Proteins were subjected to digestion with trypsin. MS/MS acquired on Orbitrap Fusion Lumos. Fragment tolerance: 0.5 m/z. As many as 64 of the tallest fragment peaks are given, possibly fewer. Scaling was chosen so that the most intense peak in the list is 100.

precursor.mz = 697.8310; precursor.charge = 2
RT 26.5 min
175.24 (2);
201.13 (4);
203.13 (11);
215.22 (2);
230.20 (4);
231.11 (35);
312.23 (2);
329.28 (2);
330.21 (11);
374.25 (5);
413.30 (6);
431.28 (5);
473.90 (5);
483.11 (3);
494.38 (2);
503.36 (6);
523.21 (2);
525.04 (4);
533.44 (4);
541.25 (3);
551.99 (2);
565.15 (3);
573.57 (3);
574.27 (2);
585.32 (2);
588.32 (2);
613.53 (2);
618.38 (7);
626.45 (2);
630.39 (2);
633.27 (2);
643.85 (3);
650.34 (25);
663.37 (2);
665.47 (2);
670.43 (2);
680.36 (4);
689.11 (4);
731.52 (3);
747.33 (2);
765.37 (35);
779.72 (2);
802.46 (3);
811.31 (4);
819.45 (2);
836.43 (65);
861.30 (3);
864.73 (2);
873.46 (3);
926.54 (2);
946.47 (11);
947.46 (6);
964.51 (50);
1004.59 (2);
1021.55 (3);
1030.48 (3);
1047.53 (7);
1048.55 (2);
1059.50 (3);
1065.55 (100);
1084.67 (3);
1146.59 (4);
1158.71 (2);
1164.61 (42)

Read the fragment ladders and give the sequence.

The uncharged mass of the precursor at m/z 697.8310 (2+) is 1393.647 Da.

The y ladder begins at 19.018 (water plus a proton) and is read from the C-terminus:
y1 175.24: +156.22 = R
y3 374.25: +199.01 = possibly A + K/Q
y4 503.36: +129.11 = E
y5 650.34: +146.98 = F
y6 765.37: +115.03 = D
y7 836.43: +71.06 = A
y8 964.51: +128.08 = K/Q
y9 1065.55: +101.04 = T
y10 1164.61: +99.06 = V
Spacing between the final y ion and MH+: 230.04 = possibly D + D, or E + T, or M + V

Start at 1.007 (a proton) and follow the b series from the N-terminus:
b2 231.11: +230.10 = possibly D + D, or E + T, or M + V
b3 330.21: +99.10 = V
b4 431.28: +101.07 = T
b6 630.39: +199.11 = possibly A + K/Q
b(n) 1021.55: +391.16 = residues not identified by this step
Difference between MH+ less water and the last b ion: 355.09 = residues not identified by this step

That gives {230.10}VT(K/Q)ADFE{199.01}R; these steps do not settle the rest.

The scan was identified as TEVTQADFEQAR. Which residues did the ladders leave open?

- TE: calculated 230.090, observed 230.10
- QA: calculated 199.096, observed 199.01
Whole peptide: calculated 1393.647 Da, measured 1393.647.

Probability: 0.99
Peak annotations:
- y1, 175.24
- a2, 203.13
- b2, 231.11
- b3-H2O, 312.23
- b3, 330.21
- y3, 374.25
- b4-H2O, 413.30
- b4, 431.28
- y4, 503.36
- y9²⁺, 533.44
- b5-H2O, 541.25
- b6, 630.39
- y5-NH3, 633.27
- y5, 650.34
- y6-H2O, 747.33
- y6, 765.37
- y7-NH3, 819.45
- y7, 836.43
- y8-H2O, 946.47
- y8, 964.51
- b9, 1021.55
- y9-H2O, 1047.53
- y9, 1065.55
- y10-H2O, 1146.59
- y10, 1164.61